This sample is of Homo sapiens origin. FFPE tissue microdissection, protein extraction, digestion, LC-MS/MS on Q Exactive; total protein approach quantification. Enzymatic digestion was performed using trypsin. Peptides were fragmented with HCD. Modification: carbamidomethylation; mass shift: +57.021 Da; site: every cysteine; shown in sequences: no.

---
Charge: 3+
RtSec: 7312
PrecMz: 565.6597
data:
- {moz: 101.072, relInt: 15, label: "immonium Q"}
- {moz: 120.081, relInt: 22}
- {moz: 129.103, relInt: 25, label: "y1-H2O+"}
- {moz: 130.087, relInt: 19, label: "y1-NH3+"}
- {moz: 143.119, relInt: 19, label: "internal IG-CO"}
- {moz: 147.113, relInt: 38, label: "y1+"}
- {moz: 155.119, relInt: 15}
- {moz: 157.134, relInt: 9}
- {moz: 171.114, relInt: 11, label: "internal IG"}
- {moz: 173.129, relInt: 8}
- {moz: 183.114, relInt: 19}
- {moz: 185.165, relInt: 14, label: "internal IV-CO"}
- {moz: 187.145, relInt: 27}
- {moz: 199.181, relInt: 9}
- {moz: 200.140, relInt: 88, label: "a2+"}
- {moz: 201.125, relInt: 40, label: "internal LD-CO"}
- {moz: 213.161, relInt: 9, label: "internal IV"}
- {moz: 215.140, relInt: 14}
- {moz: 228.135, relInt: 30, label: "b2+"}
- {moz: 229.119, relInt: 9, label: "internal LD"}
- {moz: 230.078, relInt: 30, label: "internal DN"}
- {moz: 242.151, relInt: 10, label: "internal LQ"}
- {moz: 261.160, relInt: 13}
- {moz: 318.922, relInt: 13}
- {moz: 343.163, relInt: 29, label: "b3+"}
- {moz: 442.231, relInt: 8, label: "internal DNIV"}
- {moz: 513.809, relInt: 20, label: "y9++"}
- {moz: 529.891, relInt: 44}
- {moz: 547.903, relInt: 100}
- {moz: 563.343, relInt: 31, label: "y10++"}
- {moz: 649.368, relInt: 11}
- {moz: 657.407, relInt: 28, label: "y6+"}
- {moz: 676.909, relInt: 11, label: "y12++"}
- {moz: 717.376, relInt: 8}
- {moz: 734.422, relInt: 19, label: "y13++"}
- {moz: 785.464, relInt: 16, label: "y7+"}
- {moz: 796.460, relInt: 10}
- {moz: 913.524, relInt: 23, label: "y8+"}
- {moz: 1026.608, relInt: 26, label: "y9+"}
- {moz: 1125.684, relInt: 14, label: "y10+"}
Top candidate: NLDNIVLQQPRIGSK
Estimated confidence: 0.99
Molecular formula: C73H127N23O23; Monoisotopic mass: 1693.9475 Da; Share of listed intensity explained: 64%; Backbone bonds with an ion: 8 of 14; Taxon: Homo sapiens; Order not fixed by the main ion series: N1-L2, N4-I5, P10-S14